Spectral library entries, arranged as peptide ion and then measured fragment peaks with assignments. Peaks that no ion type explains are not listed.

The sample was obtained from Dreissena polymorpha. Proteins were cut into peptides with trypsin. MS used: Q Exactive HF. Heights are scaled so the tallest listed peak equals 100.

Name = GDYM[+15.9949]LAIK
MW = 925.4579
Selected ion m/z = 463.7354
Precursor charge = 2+
m/z	Abundance	label
84.081	45	immonium K-NH3
86.097	78	immonium L/I
88.040	15	immonium D
104.053	6	immonium M
129.102	45	y1-H2O
130.086	31	y1-NH3
136.076	100	immonium Y
145.061	20	a2
147.113	64	y1
173.055	15	b2
260.197	27	y2
331.234	14	y3
332.162	11	int. M[+15.9949]LA
424.189	6	int. YM[+15.9949]L
444.320	20	y4
495.225	4	int. YM[+15.9949]LA
527.356	18	y5-CH4SO
591.352	19	y5
690.421	12	y6-CH4SO
END
Confidence in the match: near certain, 99%

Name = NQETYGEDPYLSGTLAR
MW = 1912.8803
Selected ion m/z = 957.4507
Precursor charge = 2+
m/z	Abundance	label
136.075	22	immonium Y
175.117	19	y1
226.081	25	b2-NH3
243.108	31	b2
372.151	10	b3
455.188	6	b4-H2O
473.202	8	b4
604.340	15	y6
717.422	6	y7
977.542	100	y9
1092.570	8	y10
1278.648	38	y12
1441.691	23	y13
1542.746	15	y14
1671.765	7	y15
END
Confidence in the match: near certain, 99%

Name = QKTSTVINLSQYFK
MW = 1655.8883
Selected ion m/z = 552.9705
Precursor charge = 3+
m/z	Abundance	label
120.081	20	b2-H2O 2+
129.102	50	y1-H2O
130.086	25	y1-NH3
136.076	25	immonium Y
147.113	35	y1
173.128	5	int. TV-CO
183.112	19	int. TV-H2O
200.139	42	int. IN-CO
201.124	6	int. TV
216.098	52	int. SQ
228.135	53	int. IN
239.150	26	b2-H2O
240.134	32	b2-NH3
272.123	15	int. TST-H2O
276.169	7	y2-H2O
290.134	5	int. TST
294.180	64	y2
311.172	8	int. LSQ-H2O
329.181	7	int. LSQ
341.181	17	b3-NH3
379.162	41	int. SQY
457.243	55	y3
528.275	19	b5-H2O
546.286	5	b5
567.291	21	y4-H2O
568.278	19	y4-NH3
585.304	24	y4
627.346	67	b6-H2O
645.357	39	b6
672.335	100	y5
740.424	9	b7-H2O
758.436	5	b7
785.417	38	y6
855.462	6	b8-NH3
882.434	36	y7-NH3
899.465	67	y7
995.522	7	y8-NH3
1012.537	17	y8
END
Confidence in the match: near certain, 99%

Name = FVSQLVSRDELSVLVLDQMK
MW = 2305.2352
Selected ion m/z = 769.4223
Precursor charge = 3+
m/z	Abundance	label
159.113	4	int. VS-CO
173.128	4	int. LS-CO
185.165	18	int. LV-CO
187.108	5	int. VS
201.123	13	int. LS
213.159	22	int. LV
216.097	23	int. SQ
219.149	100	a2
229.119	4	int. LD
244.093	15	int. DQ
247.144	35	b2
278.153	23	y2
316.167	4	b3-H2O
329.181	15	int. SQL
334.178	4	b3
357.178	18	int. LDQ
388.201	12	y3-H2O
389.186	22	y3-NH3
406.212	13	y3
456.243	6	int. VLDQ
488.210	4	int. SRDE
521.238	35	y4
558.292	4	b5-NH3
581.303	4	b10 2+
634.323	55	y5
672.353	13	b12-H2O 2+
733.392	49	y6
816.932	7	y14 2+
846.474	46	y7
866.468	7	y15 2+
923.001	6	y16 2+
945.543	14	y8
1022.048	5	y18-NH3 2+
1030.556	30	y18 2+
1161.579	24	b10
1274.672	5	b11
1343.695	19	b12-H2O
1654.908	5	b15-H2O
1655.906	6	b15-NH3
END
Confidence in the match: near certain, 99%